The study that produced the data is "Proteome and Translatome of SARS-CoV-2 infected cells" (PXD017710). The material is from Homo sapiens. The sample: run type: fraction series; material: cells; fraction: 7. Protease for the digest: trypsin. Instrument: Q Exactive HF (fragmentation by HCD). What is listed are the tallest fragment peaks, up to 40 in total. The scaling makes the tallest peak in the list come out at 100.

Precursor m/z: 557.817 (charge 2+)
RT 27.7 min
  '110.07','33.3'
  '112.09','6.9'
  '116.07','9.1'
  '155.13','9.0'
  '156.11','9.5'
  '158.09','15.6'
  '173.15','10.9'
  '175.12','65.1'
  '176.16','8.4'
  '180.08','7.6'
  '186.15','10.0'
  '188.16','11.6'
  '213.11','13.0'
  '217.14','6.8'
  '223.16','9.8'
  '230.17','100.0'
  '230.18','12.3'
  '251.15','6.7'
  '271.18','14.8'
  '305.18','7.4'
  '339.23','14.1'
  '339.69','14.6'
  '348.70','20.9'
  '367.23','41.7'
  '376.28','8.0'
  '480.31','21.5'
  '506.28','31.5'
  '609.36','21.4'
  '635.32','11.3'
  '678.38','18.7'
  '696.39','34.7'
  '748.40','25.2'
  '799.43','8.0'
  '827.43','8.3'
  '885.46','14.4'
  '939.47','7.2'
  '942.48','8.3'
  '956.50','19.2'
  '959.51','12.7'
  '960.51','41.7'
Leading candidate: [TMT6plex]-HIESMIR
Confidence: 0.95
Not ruled out: none close
Modified residues: a TMT 6/10/11-plex tag on the N-terminus; Theoretical neutral mass: 1113.6168 Da; Cleavages seen: 6 of 6; Measured neutral mass: 1113.619 Da
Fragment annotation:
110.07  H immonium
112.09  R-NH3 immonium
158.09  y1-NH3
175.12  y1
230.17  cleaved tag
271.18  y2-NH3
339.23  a1
339.69  b4-H2O^2
348.70  b4^2
367.23  b1
480.31  b2
506.28  y4
609.36  b3
635.32  y5
678.38  b4-H2O
696.39  b4
748.40  y6
799.43  a5
827.43  b5